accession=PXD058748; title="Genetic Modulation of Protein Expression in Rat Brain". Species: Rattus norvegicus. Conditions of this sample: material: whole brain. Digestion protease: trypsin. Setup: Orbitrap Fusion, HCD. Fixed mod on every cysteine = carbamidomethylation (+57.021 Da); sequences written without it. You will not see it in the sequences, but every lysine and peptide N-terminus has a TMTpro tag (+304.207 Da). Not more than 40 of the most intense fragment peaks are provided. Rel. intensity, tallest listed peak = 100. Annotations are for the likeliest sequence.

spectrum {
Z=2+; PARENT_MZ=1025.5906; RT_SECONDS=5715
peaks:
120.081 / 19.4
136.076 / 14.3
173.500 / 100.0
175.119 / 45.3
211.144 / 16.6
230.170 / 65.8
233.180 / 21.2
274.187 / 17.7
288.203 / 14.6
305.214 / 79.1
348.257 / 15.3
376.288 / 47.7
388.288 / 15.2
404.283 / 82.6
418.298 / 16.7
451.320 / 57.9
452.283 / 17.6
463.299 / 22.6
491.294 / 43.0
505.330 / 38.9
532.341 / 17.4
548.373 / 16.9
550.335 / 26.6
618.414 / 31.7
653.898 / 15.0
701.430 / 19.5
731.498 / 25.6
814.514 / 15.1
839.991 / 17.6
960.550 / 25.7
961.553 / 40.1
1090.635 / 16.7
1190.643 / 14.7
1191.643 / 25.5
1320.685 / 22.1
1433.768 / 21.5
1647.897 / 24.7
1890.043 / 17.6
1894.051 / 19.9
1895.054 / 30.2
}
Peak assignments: 404.28 -> b(1)+; 305.21 -> intact tag; 376.29 -> a(1)+; 175.12 -> y(1)+; 505.33 -> b(2)+; 618.41 -> b(3)+; 550.34 -> y(4)+; 960.55 -> y(8)+; 731.50 -> b(4)+; 1090.64 -> b(7)+; 1190.64 -> y(10)+; 288.20 -> y(2)+; 136.08 -> immonium Y
Interpretation: VTLIETEPLAEYVIR - near certain
Chemical formula: C88[13C]7H157N19[15N]2O28; Precursor mass error: -0.8 ppm; Intensity explained: 39%; Backbone bonds with an ion: 9 of 14; Taxon: Rattus norvegicus